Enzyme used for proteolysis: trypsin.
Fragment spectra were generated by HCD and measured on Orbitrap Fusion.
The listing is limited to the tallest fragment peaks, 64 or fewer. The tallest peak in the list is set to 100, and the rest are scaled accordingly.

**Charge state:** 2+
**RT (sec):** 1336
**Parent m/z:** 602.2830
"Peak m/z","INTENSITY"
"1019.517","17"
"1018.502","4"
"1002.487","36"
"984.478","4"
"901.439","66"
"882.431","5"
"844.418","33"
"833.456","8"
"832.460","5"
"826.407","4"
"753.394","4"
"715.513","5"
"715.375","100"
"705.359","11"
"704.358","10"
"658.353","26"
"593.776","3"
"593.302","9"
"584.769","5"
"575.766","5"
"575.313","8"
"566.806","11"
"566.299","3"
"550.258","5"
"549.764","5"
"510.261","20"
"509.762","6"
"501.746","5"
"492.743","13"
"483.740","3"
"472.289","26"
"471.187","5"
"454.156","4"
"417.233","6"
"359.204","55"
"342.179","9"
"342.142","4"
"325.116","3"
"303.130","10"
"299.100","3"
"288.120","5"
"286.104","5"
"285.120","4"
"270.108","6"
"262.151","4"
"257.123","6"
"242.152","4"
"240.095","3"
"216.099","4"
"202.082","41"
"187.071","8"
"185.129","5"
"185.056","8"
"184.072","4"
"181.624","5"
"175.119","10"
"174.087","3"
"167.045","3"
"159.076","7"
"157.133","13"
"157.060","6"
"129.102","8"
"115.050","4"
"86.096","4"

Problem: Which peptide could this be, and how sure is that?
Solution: SNTGEGGELPSR
Confidence: very strong, 99%

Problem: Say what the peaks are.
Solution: 86.096 is Imm-L/I, 115.050 is internal GG, 159.076 is internal TG, 174.087 is a2, 175.119 is y1, 184.072 is b2-H2O, 185.056 is b2-NH3, 187.071 is internal GE, 202.082 is b2, 216.099 is internal NT, 262.151 is y2, 270.108 is internal TGE-H2O, 285.120 is b3-H2O, 286.104 is b3-NH3, 288.120 is internal TGE, 303.130 is b3, 342.142 is b4-H2O, 342.179 is y3-NH3, 359.204 is y3, 471.187 is b5-H2O, 472.289 is y4, 492.743 is y10-H2O++, 501.746 is y10++, 549.764 is y11-H2O++, 550.258 is y11-NH3++, 593.776 is precursor-NH3++, 658.353 is y6, 715.375 is y7, 826.407 is y8-H2O, 844.418 is y8, 901.439 is y9, 984.478 is y10-H2O, 1002.487 is y10

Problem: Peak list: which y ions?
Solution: y1, y2, y3, y4, y6, y7, y8, y9 and y10.

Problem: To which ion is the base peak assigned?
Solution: For m/z 715.375, the assignment is y7: the last 7 residues (GGELPSR), charge 1+.

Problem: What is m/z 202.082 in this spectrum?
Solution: The ion at m/z 202.082 is b2, corresponding to the first 2 residues (SN), charge 1+.

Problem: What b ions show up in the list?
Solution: b2 and b3.